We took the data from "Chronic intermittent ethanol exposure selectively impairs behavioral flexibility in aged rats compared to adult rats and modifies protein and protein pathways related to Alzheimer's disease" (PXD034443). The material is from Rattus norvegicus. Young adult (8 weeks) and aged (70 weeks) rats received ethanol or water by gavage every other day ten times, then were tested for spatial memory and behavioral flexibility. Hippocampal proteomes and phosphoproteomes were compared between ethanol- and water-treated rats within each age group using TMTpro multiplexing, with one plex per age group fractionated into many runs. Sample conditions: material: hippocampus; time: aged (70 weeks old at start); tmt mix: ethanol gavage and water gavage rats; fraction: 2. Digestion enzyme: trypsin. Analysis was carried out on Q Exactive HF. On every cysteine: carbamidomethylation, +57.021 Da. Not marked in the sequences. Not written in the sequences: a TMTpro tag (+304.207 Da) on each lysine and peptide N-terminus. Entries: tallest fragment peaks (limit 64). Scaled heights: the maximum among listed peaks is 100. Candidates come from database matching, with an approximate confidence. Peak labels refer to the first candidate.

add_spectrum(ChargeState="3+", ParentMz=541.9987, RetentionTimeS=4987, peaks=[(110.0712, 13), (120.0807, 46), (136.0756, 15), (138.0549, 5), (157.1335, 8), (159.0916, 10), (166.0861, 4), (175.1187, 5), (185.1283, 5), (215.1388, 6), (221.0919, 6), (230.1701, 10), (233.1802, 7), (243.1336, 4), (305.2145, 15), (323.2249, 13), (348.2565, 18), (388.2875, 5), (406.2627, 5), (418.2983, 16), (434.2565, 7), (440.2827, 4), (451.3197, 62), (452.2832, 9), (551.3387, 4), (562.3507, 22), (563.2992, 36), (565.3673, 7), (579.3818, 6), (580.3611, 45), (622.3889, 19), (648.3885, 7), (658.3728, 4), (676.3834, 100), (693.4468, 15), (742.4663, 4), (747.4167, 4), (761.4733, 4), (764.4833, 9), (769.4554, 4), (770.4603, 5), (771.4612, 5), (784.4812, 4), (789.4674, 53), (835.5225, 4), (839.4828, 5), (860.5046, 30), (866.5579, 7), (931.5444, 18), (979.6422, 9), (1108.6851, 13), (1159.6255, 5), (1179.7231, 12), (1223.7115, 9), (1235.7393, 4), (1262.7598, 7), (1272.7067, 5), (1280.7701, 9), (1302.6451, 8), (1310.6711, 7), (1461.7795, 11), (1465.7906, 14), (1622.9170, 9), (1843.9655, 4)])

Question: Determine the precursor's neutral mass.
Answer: It comes to 1622.974 Da, via (m/z − 1.00728) × 3.

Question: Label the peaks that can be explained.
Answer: [(157.1335, "internal LA-CO"), (185.1283, "internal LA"), (215.1388, "internal EI-CO"), (243.1336, "internal EI"), (305.2145, "tag ion"), (406.2627, "a1+"), (434.2565, "b1+"), (451.3197, "y1+"), (562.3507, "y2-H2O+"), (563.2992, "b2+"), (580.3611, "y2+"), (648.3885, "a3+"), (658.3728, "b3-H2O+"), (676.3834, "b3+"), (693.4468, "y3+"), (761.4733, "a4+"), (764.4833, "y4+"), (771.4612, "b4-H2O+"), (789.4674, "b4+"), (835.5225, "y5+"), (860.5046, "b5+"), (931.5444, "b6+")]

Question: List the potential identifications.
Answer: EEILAALEK
How sure: confident
Next best: none in contention

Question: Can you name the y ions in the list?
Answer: y1, y2, y3, y4 and y5.